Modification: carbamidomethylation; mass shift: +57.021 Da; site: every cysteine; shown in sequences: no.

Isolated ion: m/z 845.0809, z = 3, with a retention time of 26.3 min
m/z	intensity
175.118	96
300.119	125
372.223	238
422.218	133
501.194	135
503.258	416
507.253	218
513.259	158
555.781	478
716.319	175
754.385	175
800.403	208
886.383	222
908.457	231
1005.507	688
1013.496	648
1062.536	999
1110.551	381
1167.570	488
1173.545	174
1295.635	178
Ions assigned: no assignments
Possible peptides: not identified

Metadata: The analysed material came from Homo sapiens. Sample conditions: material: skin, forearm (sun-exposed). For digestion, trypsin was used. Tandem mass spectra were obtained on LTQ Orbitrap Velos.